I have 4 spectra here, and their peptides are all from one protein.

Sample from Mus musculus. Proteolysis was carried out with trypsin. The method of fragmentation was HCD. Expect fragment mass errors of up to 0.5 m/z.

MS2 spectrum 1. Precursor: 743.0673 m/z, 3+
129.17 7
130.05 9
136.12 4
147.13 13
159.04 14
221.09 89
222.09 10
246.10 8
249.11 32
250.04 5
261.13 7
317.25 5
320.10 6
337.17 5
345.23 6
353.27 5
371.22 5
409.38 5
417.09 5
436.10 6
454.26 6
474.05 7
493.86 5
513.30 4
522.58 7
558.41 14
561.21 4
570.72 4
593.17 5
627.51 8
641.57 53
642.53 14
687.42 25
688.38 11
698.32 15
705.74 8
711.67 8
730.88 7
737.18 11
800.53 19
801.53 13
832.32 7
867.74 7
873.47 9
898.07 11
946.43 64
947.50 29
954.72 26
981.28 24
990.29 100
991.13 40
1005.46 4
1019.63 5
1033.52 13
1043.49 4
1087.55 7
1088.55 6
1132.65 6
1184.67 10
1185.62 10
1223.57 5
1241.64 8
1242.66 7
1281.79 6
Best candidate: TFANGVRAEPPTWLELQAVK
Reliability: secure
Fragment annotation:
y1-H2O 129.17
y1-NH3 130.05
y1 147.13
immonium W 159.04
a2 221.09
b2 249.11
y3 317.25
b3 320.10
b8++ 409.38
y8++ 493.86
b10-H2O++ 513.30
y5 558.41
b11++ 570.72
y11++ 641.57
y6 687.42
y6 iso1 688.38
precursor-H2O+++ 737.18
y7 800.53
b9 946.43
b9 iso1 947.50
y17++ 954.72
y18-H2O++ 981.28
y18++ 990.29
b10 1043.49
y9 1087.55
y10 1184.67
b12 1241.64
b12 iso1 1242.66
y11 1281.79

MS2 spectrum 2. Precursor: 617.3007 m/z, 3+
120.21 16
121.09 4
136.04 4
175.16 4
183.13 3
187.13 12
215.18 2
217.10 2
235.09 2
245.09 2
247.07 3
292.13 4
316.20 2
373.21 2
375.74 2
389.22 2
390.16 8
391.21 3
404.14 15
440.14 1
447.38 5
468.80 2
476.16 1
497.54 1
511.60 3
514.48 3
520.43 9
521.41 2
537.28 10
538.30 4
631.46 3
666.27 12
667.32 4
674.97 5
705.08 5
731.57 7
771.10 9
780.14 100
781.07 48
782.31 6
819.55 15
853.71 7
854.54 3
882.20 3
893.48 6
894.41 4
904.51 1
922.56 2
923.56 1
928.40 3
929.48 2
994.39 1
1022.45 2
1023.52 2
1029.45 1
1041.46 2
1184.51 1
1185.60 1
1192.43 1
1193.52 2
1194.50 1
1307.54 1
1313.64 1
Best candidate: SGFPIRYTFDEFSQR
Reliability: secure
Fragment annotation:
immonium F 120.21
immonium Y 136.04
y1 175.16
b3 292.13
y3 390.16
y12+++ 520.43
y4 537.28
y4 iso1 538.30
y5 666.27
y5 iso1 667.32
y10++ 674.97
y11++ 731.57
y12-H2O++ 771.10
y12++ 780.14
y14++ 882.20
y7 928.40
y7 iso1 929.48
y8 1029.45
b10 1184.51
b11 1313.64

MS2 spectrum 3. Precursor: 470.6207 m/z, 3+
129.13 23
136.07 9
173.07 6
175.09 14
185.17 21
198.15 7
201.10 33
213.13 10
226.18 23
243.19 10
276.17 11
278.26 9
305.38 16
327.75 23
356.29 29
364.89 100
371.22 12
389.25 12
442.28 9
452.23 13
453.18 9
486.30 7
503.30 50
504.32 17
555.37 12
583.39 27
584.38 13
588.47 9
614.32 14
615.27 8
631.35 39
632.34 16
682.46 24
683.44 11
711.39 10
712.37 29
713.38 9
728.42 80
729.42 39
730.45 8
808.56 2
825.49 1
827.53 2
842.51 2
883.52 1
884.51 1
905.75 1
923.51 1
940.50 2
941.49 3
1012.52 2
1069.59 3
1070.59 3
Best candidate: VLKELVPQNLTR
Reliability: secure
Fragment annotation:
y1 175.09
a2 185.17
b2 213.13
y2 276.17
y6++ 364.89
y3-H2O 371.22
y3 389.25
a4 442.28
b4-H2O 452.23
y4-NH3 486.30
y4 503.30
y4 iso1 504.32
a5 555.37
b5 583.39
b5 iso1 584.38
y5-NH3 614.32
y5 631.35
y5 iso1 632.34
b6 682.46
b6 iso1 683.44
y6-NH3 711.39
y6 728.42
y6 iso1 729.42
y7 827.53
y8 940.50
y9 1069.59

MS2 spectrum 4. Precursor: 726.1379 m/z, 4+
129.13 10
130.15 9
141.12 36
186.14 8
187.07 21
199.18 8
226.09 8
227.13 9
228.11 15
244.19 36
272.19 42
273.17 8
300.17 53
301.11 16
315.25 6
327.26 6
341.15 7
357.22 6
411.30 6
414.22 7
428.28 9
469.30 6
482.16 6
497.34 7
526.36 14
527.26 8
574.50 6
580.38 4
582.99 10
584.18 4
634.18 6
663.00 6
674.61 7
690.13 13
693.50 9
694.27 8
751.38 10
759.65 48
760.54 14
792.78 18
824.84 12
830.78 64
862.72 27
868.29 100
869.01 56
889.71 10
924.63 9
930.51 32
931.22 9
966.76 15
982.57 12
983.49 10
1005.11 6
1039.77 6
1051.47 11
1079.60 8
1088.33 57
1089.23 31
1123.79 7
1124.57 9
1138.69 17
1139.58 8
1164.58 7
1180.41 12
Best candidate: LWLNVTPGKDVNADTILHYHQELPK
Reliability: secure
Fragment annotation:
y1-H2O 129.13
y2-H2O 226.09
y2-NH3 227.13
y2 244.19
a2 272.19
b2 300.17
y3 357.22
y4-NH3 469.30
y8++ 526.36
y9++ 582.99
y17+++ 674.61
y11++ 690.13
y18+++ 693.50
y6 751.38
y20+++ 759.65
y21+++ 792.78
y22+++ 830.78
y23+++ 868.29
y15++ 889.71
y24+++ 930.51
y18++ 1039.77
y8 1051.47
y19++ 1088.33
b10 1124.57
y20++ 1138.69
y9 1164.58

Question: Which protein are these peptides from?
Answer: Unconventional myosin-VIIb (Myo7b, Q99MZ6).